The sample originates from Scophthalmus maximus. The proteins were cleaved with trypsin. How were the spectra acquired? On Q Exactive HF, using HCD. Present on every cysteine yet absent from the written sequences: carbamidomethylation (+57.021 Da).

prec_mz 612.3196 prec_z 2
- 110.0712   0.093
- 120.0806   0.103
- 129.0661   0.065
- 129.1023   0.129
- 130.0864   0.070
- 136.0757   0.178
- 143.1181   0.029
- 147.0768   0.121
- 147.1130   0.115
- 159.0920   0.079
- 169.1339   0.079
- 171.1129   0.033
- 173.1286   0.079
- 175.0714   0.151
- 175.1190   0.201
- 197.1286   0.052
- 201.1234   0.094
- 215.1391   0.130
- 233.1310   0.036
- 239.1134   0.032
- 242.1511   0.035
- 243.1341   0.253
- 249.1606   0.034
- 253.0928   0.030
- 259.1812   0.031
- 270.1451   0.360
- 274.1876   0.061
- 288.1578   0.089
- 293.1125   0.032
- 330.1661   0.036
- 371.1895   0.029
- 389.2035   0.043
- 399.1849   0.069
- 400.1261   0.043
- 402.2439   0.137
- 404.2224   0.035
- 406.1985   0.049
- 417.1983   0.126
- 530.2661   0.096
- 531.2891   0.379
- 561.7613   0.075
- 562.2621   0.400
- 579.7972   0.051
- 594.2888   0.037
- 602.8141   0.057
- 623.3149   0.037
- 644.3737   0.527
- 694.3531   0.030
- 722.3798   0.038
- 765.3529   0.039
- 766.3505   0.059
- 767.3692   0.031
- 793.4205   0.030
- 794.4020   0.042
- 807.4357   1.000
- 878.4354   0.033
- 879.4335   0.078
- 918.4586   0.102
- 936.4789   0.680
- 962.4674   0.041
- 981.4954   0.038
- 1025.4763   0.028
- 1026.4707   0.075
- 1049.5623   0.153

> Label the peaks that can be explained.
807.44  y6
936.48  y7
644.37  y5
531.29  y4
270.15  b3-H2O
243.13  internal-LE
175.12  y1
136.08  immonium Y
1049.56  y8
175.07  b2
402.24  y3
215.14  internal-LE-CO
417.20  b4
147.08  a2
201.12  internal-SL
288.16  b3
173.13  internal-SL-CO
399.18  b4-H2O
274.19  y2
406.20  internal-LEY
389.20  a4
330.17  internal-SLE
404.22  y6++
293.11  internal-EY
371.19  internal-LEQ

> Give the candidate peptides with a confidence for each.
SSLEYLEQVR [confident]

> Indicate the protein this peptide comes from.
GTP-binding protein 4 (F2P81_000134, A0A6A4TUZ9), residues 220 to 229; the same sequence is also encoded elsewhere (other genes: 2).

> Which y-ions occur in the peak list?
y1, y2, y3, y4, y5, y6, y7 and y8.